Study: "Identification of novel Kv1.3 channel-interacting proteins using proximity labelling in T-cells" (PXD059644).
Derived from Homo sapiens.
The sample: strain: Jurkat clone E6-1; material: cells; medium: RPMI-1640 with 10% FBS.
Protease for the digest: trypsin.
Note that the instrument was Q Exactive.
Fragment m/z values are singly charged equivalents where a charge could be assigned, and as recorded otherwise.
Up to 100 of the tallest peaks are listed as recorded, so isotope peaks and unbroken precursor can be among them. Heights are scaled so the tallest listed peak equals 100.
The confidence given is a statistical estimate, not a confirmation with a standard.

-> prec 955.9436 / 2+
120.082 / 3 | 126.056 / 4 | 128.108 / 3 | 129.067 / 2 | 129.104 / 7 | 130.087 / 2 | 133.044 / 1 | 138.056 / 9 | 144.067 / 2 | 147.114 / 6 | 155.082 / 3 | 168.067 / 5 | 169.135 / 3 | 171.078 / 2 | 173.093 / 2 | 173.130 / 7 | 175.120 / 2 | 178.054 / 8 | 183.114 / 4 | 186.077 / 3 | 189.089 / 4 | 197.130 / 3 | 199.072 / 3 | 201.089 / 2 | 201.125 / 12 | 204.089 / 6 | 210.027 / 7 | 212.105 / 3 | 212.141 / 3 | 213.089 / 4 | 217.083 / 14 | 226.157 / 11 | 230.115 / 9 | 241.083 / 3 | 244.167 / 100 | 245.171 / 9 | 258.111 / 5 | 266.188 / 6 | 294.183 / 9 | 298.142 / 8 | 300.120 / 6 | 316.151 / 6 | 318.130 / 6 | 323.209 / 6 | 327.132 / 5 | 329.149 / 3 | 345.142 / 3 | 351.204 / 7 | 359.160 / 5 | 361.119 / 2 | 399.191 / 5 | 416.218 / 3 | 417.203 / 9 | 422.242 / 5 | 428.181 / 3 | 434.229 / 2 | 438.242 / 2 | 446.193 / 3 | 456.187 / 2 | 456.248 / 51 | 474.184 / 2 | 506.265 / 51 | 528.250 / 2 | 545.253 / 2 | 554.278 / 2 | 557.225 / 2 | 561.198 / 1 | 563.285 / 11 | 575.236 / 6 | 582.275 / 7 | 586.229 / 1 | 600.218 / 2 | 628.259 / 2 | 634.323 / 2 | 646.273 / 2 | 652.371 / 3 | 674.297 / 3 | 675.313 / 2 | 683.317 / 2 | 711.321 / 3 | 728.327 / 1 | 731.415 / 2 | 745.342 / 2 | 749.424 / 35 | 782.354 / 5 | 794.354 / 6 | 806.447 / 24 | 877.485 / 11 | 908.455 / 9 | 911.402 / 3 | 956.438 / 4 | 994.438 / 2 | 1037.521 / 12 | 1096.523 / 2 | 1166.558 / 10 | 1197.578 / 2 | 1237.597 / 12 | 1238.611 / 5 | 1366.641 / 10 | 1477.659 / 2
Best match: VTDTQEAEC[+57.0215]AGPPVPDPK
Confidence: very strong
PTMs: carbamidomethylation on C9
Monoisotopic mass: 1909.8728 Da
Matched intensity: 74%
Cleavages seen: 14 of 17
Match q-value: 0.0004
Source protein: Tetratricopeptide repeat protein 1 (TTC1, Q99614)
Position in protein: 20-37
Order not shown by the fragments: V1-T2, P13-V14, P15-D16
Peak identities: 147.114 (y1) | 244.167 (y2) | 456.248 (y4) | 652.371 (y6) | 749.424 (y7) | 806.447 (y8) | 877.485 (y9) | 1037.521 (y10) | 1166.558 (y11) | 1237.597 (y12) | 1366.641 (y13) | 201.125 (b2) | 316.151 (b3) | 417.203 (b4) | 745.342 (b7) | 129.104 (y1-18) | 130.087 (y1-17) | 226.157 (y2-18) | 438.242 (y4-18) | 731.415 (y7-18) | 675.313 (y13-17^2) | 183.114 (b2-18) | 298.142 (b3-18) | 399.191 (b4-18) | 173.130 (a2) | 129.067 (int(AG)) | 155.082 (int(GP)) | 169.135 (int(PV-28)) | 173.093 (int(EA-28)) | 189.089 (int(TD-28)) | 197.130 (int(PV)) | 199.072 (int(TD-18)) | 201.089 (int(EA)) | 212.105 (int(TQ-18)) | 213.089 (int(PD)) | 217.083 (int(TD)) | 230.115 (int(TQ)) | 258.111 (int(QE)) | 294.183 (int(PPV)) | 300.120 (int(TDT-18)) | 318.130 (int(TDT)) | 327.132 (int(DTQ-18)) | 329.149 (int(QEA)) | 345.142 (int(DTQ)) | 351.204 (int(GPPV)) | 359.160 (int(TQE)) | 361.119 (int(AEC[+57.0215])) | 446.193 (int(TDTQ)) | 474.184 (int(DTQE)) | 506.265 (int(PPVPD)) | 133.044 (C(cam) immonium) | 245.171 (y2 iso1)